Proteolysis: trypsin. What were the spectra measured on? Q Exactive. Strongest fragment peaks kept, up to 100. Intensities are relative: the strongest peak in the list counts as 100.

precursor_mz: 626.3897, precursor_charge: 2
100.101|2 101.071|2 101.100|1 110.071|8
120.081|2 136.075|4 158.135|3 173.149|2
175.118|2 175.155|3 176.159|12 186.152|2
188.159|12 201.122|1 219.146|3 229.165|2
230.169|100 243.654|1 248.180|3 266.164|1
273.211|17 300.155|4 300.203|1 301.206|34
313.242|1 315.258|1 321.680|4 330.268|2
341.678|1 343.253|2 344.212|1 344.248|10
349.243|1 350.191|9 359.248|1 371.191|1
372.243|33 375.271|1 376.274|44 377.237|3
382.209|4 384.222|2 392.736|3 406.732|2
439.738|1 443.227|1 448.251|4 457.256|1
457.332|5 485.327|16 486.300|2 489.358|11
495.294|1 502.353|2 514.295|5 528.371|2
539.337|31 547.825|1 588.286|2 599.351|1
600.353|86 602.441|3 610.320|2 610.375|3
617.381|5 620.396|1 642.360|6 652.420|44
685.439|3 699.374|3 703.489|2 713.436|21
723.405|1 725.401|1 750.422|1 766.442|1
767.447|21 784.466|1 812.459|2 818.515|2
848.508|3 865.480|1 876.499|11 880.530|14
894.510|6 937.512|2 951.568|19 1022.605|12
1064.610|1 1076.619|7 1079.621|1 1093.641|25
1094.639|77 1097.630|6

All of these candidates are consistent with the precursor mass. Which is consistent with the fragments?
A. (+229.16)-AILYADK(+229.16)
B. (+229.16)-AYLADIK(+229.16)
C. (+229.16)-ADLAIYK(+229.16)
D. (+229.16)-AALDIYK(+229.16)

D, i.e. (+229.16)-AALDIYK(+229.16).

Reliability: very strong
Peak annotations: y1 = 376.274; y2 = 539.337; y3 = 652.420; y4 = 767.447; y5 = 880.530; y6 = 951.568; b1 = 301.206; b2 = 372.243; b3 = 485.327; b4 = 600.353; b5 = 713.436; b6 = 876.499; y1-NH3 = 359.248; y4-NH3 = 750.422; a1 = 273.211; a2 = 344.248; a3 = 457.332; a5 = 685.439; a6 = 848.508; p-H2O++ = 617.381; internal ALD = 300.155; Y immonium = 136.075; cleaved tag = 230.169